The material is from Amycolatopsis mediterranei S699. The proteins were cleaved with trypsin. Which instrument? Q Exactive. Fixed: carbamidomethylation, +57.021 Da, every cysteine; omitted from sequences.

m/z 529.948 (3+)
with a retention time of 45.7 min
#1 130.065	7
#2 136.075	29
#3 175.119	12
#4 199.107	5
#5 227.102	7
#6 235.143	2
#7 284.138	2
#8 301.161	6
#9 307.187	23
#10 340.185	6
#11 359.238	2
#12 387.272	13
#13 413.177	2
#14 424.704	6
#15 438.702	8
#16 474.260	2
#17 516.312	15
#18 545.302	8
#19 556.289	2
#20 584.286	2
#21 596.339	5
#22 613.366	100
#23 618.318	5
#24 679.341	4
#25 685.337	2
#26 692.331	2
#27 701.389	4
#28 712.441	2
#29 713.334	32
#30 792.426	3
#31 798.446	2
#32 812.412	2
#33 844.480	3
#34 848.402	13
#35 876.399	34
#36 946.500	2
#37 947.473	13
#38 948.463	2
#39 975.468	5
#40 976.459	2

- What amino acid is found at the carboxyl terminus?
  R (arginine).

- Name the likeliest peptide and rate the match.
  GSRPWEYVPELVR [near certain, 99%]

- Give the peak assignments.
  175.12 (y1); 387.27 (y3); 516.31 (y4); 613.37 (y5); 307.19 (y5++); 712.44 (y6); 301.16 (b3); 713.33 (b6); 876.40 (b7); 438.70 (b7++); 975.47 (b8); 596.34 (y5-NH3); 284.14 (b3-NH3); 685.34 (a6); 848.40 (a7); 947.47 (a8); 199.11 (int PE-CO); 227.10 (int PE); 340.19 (int PEL); 136.08 (imm(Y))
Probably co-isolated: ALLDHELPGVADAIR, 3+, precursor 530.63. Ions: 359.24 (y3); 545.30 (y5); 679.34 (b6); 701.39 (y7); 792.43 (b7); 798.45 (y8); 946.50 (b9)